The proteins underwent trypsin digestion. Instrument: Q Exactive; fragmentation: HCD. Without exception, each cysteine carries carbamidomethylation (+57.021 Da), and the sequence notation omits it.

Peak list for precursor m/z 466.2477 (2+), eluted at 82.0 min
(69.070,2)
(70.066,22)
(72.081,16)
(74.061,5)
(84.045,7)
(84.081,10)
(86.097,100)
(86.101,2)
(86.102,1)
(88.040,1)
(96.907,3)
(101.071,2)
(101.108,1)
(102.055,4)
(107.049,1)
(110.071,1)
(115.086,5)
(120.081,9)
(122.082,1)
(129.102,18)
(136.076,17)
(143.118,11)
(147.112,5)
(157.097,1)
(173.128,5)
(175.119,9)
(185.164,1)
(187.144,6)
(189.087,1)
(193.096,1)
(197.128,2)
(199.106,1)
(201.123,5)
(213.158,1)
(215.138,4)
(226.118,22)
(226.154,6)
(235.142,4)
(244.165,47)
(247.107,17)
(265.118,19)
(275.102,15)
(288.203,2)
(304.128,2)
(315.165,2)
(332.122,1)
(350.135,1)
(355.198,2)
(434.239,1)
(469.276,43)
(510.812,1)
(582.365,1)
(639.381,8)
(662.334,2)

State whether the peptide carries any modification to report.
None to report.

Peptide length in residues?
8 residues.

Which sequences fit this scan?
EYGLPQPK
ID confidence: 0.95
Also possible: none

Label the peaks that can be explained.
70.066 (immonium P), 84.045 (immonium E-H2O), 84.081 (immonium K-NH3), 86.097 (immonium L/I), 101.071 (immonium Q), 101.108 (immonium K), 102.055 (a1), 129.102 (y1-H2O), 136.076 (immonium Y), 147.112 (y1), 226.118 (int. PQ), 226.154 (y2-H2O), 235.142 (y4^2), 244.165 (y2), 265.118 (a2), 275.102 (b2-H2O), 332.122 (b3-H2O), 350.135 (b3), 355.198 (y3-NH3), 469.276 (y4), 582.365 (y5), 639.381 (y6)

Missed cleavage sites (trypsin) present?
None.

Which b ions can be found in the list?
b3.

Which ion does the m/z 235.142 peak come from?
The peak at m/z 235.142 is the ion y4^2, which here means the last 4 residues (PQPK), charge 2+.